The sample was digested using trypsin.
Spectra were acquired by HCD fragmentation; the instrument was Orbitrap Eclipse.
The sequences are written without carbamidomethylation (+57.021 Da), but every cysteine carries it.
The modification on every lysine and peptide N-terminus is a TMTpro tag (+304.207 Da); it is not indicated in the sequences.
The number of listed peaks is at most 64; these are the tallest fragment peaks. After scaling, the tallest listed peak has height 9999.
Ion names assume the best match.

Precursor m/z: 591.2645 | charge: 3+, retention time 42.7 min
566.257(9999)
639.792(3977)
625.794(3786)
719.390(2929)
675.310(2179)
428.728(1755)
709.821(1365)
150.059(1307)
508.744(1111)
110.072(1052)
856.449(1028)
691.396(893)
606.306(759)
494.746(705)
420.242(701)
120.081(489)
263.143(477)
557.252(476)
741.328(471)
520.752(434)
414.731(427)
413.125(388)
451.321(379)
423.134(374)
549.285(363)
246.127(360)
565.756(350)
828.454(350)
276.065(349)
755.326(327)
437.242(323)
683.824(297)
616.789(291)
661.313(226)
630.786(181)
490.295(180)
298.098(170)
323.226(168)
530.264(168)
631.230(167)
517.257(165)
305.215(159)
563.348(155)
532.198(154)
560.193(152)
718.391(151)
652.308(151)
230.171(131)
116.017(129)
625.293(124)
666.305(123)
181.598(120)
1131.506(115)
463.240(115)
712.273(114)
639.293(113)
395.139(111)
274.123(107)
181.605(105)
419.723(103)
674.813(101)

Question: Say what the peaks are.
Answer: 150.059 y1 +M; 263.143 y2 +L; 420.242 b1 +D; 549.285 b2 +E; 606.306 b3 +G; 719.390 b4 +L; 856.449 b5 +H; 428.728 b5²⁺; 508.744 b6²⁺ +C; 1131.506 b7 +D; 566.257 b7²⁺; 639.792 b8²⁺ +F; 675.310 b9²⁺ +A; 755.326 b10²⁺ +C; 419.723 b5-H2O²⁺; 557.252 b7-H2O²⁺; 630.786 b8-H2O²⁺; 666.305 b9-H2O²⁺; 691.396 a4; 828.454 a5; 246.127 int(CL-CO); 274.123 int(CL); 276.065 int(CD); 298.098 int(HC); 413.125 int(HCD); 423.134 int(CDF); 560.193 int(HCDF); 110.072 imm H; 120.081 imm F; 305.215 tag ion

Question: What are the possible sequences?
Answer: DEGLHCDFACLM [confident, 99%]